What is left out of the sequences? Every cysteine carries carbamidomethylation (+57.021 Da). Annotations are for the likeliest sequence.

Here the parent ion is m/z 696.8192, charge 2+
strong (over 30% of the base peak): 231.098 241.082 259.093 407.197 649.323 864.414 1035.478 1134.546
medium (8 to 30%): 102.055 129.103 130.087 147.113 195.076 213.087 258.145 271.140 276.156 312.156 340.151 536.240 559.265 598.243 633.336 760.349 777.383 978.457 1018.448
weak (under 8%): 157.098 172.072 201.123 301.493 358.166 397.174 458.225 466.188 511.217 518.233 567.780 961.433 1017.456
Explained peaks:
y1 +K 147.11
y2 +E 276.16
y3 +M 407.20
y4 +E 536.24
y5 +L 649.32
y6 +Q 777.38
y7 +S 864.41
y8 +N 978.46
y9 +G 1035.48
y10 +V 1134.55
y10(2+) 567.78
b2 +EE 259.09
y1-H2O 129.10
y1-NH3 130.09
y2-H2O 258.15
y6-NH3 760.35
y8-NH3 961.43
y9-NH3 1018.45
y10-NH3(2+) 559.27
b2-H2O 241.08
b3-H2O 340.15
b4-H2O 397.17
b5-H2O 511.22
b6-H2O 598.24
a1 102.06
a2 231.10
int. VG 157.10
int. GN 172.07
int. VGN 271.14
int. SQLE 458.23
Likeliest peptide: EEVGNSQLEMEK [secure]
Modifications: none | Theoretical neutral mass: 1391.6239 Da | Backbone bonds with an ion: 10 of 11 | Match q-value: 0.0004 | Species: Gallus gallus | Neutral mass: 1391.624 Da | Order not shown by the fragments: none

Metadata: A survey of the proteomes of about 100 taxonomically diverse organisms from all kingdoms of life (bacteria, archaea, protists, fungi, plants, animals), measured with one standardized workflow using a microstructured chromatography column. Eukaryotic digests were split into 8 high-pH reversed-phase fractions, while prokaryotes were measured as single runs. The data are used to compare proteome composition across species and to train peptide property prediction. Sample conditions: organism: Gallus gallus; fraction: high-pH fraction 7. The digest was prepared with trypsin. Measured on Q Exactive (HCD).